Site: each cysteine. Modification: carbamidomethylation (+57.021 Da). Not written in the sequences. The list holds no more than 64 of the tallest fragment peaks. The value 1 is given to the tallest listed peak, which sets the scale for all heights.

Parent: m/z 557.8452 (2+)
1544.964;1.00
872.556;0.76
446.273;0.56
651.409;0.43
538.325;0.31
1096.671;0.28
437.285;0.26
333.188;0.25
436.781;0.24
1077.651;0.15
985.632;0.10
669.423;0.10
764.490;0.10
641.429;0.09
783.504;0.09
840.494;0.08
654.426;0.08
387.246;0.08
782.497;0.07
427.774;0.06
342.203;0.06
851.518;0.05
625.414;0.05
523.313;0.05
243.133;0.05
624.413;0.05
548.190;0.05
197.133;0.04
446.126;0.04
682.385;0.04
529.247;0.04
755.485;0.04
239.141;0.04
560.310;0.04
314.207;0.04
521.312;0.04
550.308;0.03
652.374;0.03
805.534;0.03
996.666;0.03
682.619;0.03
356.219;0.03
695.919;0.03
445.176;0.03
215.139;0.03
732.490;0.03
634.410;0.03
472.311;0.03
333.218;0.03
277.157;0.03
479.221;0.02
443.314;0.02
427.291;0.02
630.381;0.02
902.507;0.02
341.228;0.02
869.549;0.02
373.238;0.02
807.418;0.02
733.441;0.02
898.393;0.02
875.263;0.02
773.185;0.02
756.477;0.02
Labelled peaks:
333.188 y3 +SAR
446.273 y4 +L
387.246 y6²⁺ +K[+86.0368]I
872.556 y7 +V
436.781 y7²⁺
985.632 y8 +L
243.133 b2 +EL
342.203 b3 +V
669.423 b5 +K[+86.0368]I
782.497 b6 +L
869.549 b7 +S
755.485 y6-H2O
427.774 y7-H2O²⁺
538.325 b4-H2O
651.409 b5-H2O
764.490 b6-H2O
851.518 b7-H2O
215.139 a2
314.207 a3
427.291 LVK[+86.0368] internal
437.285 y7²⁺ M+1
Match: ELVK[+86.0368]ILSAR (confidence 0.90)
Mods: hydroxyisobutyrylation on K4; Formula: C50H91N13O15; Mass error: +0.1 ppm; Bond coverage: 6 of 8; Taxon: Mus musculus; Neutral mass: 1113.676 Da

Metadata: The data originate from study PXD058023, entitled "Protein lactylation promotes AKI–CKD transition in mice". The sample is from Mus musculus. Recorded for this sample: material: kidney. The proteins were cleaved with trypsin. Run on timsTOF Pro. Note that fragments of known charge are reported as if singly charged.